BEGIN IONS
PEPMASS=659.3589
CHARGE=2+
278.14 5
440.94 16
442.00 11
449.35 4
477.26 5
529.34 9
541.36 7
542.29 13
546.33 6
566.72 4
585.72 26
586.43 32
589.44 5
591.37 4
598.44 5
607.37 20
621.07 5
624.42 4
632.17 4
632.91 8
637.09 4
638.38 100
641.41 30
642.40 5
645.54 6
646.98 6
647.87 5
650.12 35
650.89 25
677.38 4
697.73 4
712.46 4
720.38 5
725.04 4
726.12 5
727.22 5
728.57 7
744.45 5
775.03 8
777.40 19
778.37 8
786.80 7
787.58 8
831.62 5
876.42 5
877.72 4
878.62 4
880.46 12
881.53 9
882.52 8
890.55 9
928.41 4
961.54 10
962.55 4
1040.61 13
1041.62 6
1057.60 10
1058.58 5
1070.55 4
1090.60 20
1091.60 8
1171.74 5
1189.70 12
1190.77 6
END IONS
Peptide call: KVEALGEALEMK (0.99)
Modifications: none; Theoretical neutral mass: 1316.7010 Da; Precursor error: +1.7 ppm; Intensity explained: 31%; Bond coverage: 8 of 11; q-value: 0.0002; Order not fixed by the main ion series: A8-E10, M11-K12
Peaks accounted for:
278.14	y2
541.36	b5
586.43	b11++ or y11-H2O++
591.37	y5
598.44	b6
650.12	prec-H2O++
720.38	y6
777.40	y7
778.37	y7 isotope
890.55	y8
961.54	y9
962.55	y9 isotope
1040.61	b10
1041.62	b10 isotope
1090.60	y10
1091.60	y10 isotope
1189.70	y11
1190.77	y11 isotope

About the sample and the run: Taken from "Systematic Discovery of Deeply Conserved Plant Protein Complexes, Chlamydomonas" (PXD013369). The sample was sourced from Chlamydomonas reinhardtii. Recorded for this sample: run type: fraction series; strain: UTEX 2337 (cell wall-less); material: whole cells; extract: nuclear extract (CelLytic PN kit); method: size exclusion fractionation (BioSep-SEC-s4000), Orbitrap Fusion; fraction: 27. Digestion: trypsin. Fragment tolerance: 0.5 m/z.